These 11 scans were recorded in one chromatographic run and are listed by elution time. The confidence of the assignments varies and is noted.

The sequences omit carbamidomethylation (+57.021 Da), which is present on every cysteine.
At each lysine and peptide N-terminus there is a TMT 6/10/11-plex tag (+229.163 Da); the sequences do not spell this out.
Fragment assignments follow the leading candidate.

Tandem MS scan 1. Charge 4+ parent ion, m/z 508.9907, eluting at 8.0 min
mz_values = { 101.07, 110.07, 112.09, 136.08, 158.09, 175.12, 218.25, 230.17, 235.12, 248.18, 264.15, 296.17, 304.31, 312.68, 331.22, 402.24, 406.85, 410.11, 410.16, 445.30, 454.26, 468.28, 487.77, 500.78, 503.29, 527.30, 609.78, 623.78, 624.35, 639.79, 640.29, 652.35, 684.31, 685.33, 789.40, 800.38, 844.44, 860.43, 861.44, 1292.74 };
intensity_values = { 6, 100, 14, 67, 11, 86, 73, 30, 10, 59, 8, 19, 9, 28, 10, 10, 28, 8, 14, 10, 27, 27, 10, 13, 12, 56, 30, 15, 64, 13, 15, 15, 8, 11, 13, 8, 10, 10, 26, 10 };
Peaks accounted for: 110.07 H immonium, 112.09 R-NH3 immonium, 136.08 Y immonium, 158.09 y1-NH3, 175.12 y1, 230.17 cleaved tag, 235.12 internal-HP, 264.15 y5(2+), 312.68 y6(2+), 331.22 b1, 468.28 b2, 527.30 y5, 623.78 b8(2+), 624.35 y6
Peptide: THPHSCCHYPPSPAR
Confidence in the match: probable, 90%
Other contenders: -
PTMs: only the fixed ones
Taxon: Rattus norvegicus

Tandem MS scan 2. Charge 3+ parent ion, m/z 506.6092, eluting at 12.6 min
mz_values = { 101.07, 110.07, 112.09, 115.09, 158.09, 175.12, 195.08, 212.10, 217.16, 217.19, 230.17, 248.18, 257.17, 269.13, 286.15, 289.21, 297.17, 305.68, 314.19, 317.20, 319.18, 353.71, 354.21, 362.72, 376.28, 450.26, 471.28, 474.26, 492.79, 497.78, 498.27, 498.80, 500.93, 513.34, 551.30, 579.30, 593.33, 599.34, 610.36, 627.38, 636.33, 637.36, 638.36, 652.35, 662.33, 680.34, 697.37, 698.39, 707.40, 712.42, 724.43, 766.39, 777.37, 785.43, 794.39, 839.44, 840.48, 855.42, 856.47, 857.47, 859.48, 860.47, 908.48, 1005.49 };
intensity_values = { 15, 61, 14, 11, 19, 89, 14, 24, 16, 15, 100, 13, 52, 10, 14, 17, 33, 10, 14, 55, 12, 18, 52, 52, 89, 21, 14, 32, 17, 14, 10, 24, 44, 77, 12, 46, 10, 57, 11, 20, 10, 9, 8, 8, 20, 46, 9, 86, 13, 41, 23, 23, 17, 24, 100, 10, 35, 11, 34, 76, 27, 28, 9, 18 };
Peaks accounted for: 110.07 H immonium, 212.10 internal-NP, 230.17 cleaved tag, 257.17 y2(2+), 305.68 y3-NH3(2+), 314.19 y3(2+), 354.21 y4-NH3(2+), 362.72 y4(2+), 376.28 y1, 450.26 b2, 500.93 parent-NH3(3+), 513.34 y2, 551.30 a3, 579.30 b3, 627.38 y3, 652.35 a4, 662.33 b4-H2O, 680.34 b4, 707.40 y4-NH3, 724.43 y4, 766.39 a5, 777.37 b5-NH3, 794.39 b5, 1005.49 b7
Peptide: GYETNPNHK
Confidence in the match: confident, 99%
Other contenders: -
PTMs: only the fixed ones

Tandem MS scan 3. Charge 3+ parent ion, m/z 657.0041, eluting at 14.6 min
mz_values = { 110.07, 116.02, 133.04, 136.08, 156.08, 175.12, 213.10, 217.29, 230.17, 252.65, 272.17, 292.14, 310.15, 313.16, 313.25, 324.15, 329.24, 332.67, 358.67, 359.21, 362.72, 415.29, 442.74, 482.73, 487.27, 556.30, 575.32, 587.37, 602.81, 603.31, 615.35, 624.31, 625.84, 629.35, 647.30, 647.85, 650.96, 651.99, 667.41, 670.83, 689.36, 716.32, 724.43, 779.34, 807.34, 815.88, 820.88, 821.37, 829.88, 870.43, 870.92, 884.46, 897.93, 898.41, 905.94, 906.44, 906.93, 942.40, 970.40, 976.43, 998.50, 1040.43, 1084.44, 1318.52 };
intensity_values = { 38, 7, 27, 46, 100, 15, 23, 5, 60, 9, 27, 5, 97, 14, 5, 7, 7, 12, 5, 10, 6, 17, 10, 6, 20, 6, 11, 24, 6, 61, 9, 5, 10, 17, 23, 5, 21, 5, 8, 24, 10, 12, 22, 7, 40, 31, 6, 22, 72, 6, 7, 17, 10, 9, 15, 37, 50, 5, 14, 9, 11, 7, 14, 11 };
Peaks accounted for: 133.04 C(cam) immonium, 136.08 Y immonium, 175.12 y1, 230.17 cleaved tag, 329.24 b1, 615.35 b7(2+), 629.35 b4, 670.83 y9(2+), 820.88 y12(2+)
Peptide: VQGDNKECGQGYR
Confidence in the match: probable, 90%
Other contenders: -
PTMs: only the fixed ones
Taxon: Rattus norvegicus

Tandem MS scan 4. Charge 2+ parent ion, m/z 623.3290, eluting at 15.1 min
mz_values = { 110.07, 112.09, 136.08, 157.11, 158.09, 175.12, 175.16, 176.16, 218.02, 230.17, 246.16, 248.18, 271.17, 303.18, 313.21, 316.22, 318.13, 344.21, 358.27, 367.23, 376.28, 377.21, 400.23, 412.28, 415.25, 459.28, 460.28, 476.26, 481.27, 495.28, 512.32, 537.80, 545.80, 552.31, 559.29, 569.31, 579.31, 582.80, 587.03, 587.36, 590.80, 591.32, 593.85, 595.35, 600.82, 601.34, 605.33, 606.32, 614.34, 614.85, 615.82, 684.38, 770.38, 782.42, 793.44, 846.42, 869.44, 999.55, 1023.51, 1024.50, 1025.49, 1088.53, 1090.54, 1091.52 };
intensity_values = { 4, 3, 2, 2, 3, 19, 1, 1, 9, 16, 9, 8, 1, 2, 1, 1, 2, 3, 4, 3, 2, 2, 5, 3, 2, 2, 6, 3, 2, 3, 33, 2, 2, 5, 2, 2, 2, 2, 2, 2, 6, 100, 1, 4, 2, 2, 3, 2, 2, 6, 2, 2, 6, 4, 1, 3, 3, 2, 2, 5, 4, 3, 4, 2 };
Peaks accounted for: 112.09 R-NH3 immonium, 157.11 y1-H2O, 158.09 y1-NH3, 175.12 y1, 230.17 cleaved tag, 246.16 y2, 377.21 b1, 400.23 y4, 412.28 b2-CH4SO, 770.38 y8, 782.42 b6-CH4SO, 846.42 b6, 869.44 y9
Peptide: M[Oxidation]VPGSEGPAR
Confidence in the match: probable, 90%
Other contenders: -
PTMs: oxidation on M1

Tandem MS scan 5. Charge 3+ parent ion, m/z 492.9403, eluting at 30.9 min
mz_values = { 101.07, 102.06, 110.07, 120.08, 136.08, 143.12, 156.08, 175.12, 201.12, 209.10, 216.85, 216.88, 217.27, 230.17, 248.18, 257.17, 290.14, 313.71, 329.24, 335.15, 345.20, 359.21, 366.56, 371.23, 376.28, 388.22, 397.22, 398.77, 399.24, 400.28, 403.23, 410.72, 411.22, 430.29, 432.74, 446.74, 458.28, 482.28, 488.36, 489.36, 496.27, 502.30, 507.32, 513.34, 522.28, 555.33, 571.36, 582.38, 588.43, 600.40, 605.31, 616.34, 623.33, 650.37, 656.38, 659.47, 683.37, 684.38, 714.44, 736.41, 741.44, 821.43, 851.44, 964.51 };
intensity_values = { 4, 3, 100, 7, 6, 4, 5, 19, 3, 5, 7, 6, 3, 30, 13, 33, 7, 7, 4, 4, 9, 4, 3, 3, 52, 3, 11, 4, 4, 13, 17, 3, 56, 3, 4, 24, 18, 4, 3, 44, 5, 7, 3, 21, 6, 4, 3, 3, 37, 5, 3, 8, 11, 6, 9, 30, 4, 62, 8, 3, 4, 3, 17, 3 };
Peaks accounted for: 175.12 y1, 230.17 cleaved tag, 290.14 y2, 329.24 b1, 400.28 b2, 403.23 y3, 502.30 y4, 582.38 b4-H2O, 616.34 y5, 714.44 b5
Peptide: VALSNM[Oxidation]NVIDR
Confidence in the match: probable, 90%
Other contenders: -
PTMs: oxidation on M6
Taxon: Rattus norvegicus

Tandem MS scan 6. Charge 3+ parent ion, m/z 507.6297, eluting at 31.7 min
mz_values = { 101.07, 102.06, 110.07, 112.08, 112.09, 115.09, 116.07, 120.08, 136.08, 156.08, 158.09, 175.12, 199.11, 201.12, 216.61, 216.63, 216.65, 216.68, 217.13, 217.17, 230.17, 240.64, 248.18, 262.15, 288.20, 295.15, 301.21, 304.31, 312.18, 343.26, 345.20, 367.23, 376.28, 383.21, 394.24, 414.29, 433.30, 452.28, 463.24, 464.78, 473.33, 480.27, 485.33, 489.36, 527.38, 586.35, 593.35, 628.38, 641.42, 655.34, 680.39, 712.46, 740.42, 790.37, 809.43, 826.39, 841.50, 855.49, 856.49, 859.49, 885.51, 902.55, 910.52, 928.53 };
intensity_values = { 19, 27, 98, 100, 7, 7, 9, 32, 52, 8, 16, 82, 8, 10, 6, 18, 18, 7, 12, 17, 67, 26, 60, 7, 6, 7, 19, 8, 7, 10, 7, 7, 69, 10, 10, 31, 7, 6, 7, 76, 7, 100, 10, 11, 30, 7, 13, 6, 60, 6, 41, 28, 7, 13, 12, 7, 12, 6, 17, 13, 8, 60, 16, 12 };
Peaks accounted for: 102.06 E immonium, 110.07 H immonium, 112.09 R-NH3 immonium, 158.09 y1-NH3, 175.12 y1, 201.12 internal-SL, 230.17 cleaved tag, 240.64 y4(2+), 295.15 y2-NH3, 301.21 b1, 312.18 y2, 383.21 y3, 414.29 b2, 463.24 y4-NH3, 480.27 y4, 527.38 b3, 593.35 y5, 641.42 b4, 680.39 y6, 712.46 b5, 809.43 y7, 841.50 b6, 910.52 b7-H2O, 928.53 b7
Peptide: ALLNAESLPAHR
Confidence in the match: confident, 99%
Other contenders: -
PTMs: only the fixed ones
Taxon: Rattus norvegicus

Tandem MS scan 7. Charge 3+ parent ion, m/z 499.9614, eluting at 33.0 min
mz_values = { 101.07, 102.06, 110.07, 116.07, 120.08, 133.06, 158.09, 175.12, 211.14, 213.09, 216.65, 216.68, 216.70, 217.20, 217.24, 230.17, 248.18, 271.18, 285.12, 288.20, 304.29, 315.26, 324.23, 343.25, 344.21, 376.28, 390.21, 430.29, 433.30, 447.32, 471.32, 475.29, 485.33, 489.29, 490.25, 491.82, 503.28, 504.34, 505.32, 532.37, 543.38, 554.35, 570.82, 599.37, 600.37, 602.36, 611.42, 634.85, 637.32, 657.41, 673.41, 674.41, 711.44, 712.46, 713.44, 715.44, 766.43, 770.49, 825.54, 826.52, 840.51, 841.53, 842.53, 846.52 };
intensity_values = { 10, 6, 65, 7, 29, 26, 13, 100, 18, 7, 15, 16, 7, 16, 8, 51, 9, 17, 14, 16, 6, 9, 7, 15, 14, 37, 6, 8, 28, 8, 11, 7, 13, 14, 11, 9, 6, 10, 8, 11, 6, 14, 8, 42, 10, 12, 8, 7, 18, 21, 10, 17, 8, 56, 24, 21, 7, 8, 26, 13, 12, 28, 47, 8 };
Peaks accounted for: 102.06 E immonium, 230.17 cleaved tag, 344.21 b1, 376.28 y1, 433.30 y2, 532.37 y3, 554.35 b3, 766.43 b5
Peptide: NPLPDAEVGK
Confidence in the match: probable, 90%
Other contenders: -
PTMs: only the fixed ones
Taxon: Rattus norvegicus

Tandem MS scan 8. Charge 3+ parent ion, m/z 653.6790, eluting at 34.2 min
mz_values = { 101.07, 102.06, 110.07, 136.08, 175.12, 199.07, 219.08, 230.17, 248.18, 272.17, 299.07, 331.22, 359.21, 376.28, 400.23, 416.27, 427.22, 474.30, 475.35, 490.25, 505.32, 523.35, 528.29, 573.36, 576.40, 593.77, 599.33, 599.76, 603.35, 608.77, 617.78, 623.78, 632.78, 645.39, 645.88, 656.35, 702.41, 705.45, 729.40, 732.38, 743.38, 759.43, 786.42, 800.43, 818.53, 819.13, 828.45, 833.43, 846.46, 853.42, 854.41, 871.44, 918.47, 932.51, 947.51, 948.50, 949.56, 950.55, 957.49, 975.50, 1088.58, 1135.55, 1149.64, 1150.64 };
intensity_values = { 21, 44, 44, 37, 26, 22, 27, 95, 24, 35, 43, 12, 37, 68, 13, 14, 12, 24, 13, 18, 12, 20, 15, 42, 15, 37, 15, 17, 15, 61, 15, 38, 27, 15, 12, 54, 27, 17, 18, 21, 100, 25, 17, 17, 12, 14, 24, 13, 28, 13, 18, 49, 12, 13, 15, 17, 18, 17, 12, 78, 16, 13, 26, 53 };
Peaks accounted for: 101.07 Q immonium, 102.06 E immonium, 175.12 y1, 230.17 cleaved tag, 272.17 y2, 400.23 y3, 427.22 y8-H2O(2+), 474.30 b2, 528.29 y4, 573.36 b3, 599.33 y5, 656.35 y6, 702.41 b4, 743.38 y7, 759.43 b5, 828.45 b6-H2O, 846.46 b6, 853.42 y8-H2O, 854.41 y8-NH3, 871.44 y8, 947.51 a7, 957.49 b7-H2O, 975.50 b7, 1088.58 b8
Peptide: MLVEGSELQSGAQQPR
Confidence in the match: confident, 99%
Other contenders: -
PTMs: only the fixed ones
Taxon: Rattus norvegicus

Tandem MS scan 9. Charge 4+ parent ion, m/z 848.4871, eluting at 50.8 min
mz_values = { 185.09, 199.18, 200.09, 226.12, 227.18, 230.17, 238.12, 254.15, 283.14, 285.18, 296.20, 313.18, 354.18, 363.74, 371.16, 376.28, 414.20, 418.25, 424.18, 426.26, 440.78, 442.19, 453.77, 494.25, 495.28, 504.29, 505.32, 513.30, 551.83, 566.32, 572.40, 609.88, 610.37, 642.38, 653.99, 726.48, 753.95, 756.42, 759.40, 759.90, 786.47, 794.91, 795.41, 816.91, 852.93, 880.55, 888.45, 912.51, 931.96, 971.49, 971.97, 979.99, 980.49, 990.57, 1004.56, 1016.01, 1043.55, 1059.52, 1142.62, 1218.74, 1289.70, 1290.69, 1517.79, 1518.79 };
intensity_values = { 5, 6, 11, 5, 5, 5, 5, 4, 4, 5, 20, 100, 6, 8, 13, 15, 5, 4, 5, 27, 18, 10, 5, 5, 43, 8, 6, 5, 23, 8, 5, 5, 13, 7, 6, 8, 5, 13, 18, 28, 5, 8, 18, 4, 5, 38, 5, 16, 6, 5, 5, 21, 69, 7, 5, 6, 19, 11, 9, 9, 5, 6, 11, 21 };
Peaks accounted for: 230.17 cleaved tag, 363.74 y5(2+), 376.28 y1, 440.78 y7(2+), 572.40 y3, 609.88 y11(2+), 726.48 y5, 786.47 y15(2+), 880.55 y7, 1218.74 y11
Peptide: GPPPSGIATLVSGIAGGGTPGQAPGALPGPGPVK
Confidence in the match: possible, 60%
Other contenders: -

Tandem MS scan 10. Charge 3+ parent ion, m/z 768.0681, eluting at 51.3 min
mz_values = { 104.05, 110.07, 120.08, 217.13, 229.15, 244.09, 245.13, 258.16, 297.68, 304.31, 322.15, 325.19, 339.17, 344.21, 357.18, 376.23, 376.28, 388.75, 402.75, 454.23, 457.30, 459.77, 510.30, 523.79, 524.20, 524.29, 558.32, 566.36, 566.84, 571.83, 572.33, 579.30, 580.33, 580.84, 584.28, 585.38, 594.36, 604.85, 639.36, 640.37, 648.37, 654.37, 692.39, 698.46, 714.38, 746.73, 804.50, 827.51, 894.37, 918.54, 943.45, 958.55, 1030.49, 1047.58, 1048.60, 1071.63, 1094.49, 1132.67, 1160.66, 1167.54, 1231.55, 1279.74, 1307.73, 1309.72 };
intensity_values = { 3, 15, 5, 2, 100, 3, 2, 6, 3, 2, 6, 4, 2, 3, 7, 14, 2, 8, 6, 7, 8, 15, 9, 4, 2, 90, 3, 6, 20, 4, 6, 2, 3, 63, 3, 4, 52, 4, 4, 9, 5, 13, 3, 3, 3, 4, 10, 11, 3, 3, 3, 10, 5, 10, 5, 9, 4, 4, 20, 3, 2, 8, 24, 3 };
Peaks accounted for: 104.05 M immonium, 110.07 H immonium, 258.16 y2-CH4SO, 322.15 y2, 585.38 b3, 604.85 b8(2+), 639.36 b9-H2O(2+), 648.37 b9(2+), 698.46 b4, 746.73 parent-CH4SO(3+), 827.51 b5, 894.37 y7, 943.45 y8-CH4SO, 958.55 b6, 1030.49 y9-CH4SO, 1071.63 b7, 1094.49 y9, 1231.55 y10
Peptide: EILLEMIHSIQNSQDM[Oxidation]R
Confidence in the match: probable, 90%
Other contenders: -
PTMs: oxidation on M16
Taxon: Rattus norvegicus

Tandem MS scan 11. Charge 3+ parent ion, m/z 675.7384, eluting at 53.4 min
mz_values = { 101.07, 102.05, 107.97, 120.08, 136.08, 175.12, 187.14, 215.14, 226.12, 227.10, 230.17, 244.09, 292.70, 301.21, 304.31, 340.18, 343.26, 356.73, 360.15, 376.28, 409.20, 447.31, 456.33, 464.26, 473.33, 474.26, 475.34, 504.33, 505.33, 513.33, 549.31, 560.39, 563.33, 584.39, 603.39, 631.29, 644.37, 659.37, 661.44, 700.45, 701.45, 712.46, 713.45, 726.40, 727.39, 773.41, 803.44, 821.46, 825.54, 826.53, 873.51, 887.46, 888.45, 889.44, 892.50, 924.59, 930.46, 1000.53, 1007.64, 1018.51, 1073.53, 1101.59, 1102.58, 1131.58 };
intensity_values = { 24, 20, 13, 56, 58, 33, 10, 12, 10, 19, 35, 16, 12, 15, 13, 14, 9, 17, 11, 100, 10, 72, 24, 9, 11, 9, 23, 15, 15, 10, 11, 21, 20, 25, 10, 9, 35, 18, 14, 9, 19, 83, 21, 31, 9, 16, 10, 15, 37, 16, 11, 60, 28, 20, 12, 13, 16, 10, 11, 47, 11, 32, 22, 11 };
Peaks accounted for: 101.07 Q immonium, 102.05 E immonium, 175.12 y1, 230.17 cleaved tag, 343.26 b1, 456.33 b2, 584.39 b3, 644.37 y6, 712.46 b4, 773.41 y7, 825.54 b5, 887.46 y8, 1000.53 y9, 1007.64 b7-H2O, 1101.59 y10
Peptide: ILQQLVTLNEGIEAVR
Confidence in the match: confident, 99%
Other contenders: -
PTMs: only the fixed ones
Taxon: Rattus norvegicus

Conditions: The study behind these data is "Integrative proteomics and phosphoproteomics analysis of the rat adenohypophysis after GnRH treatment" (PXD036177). Material from Rattus norvegicus was analysed. The sample: material: adenohypophysis; multiplexed conditions: negative control and GnRH (gonadorelin) treated. Cleaved with trypsin. Fragmentation was carried out by HCD, with Q Exactive HF as the instrument.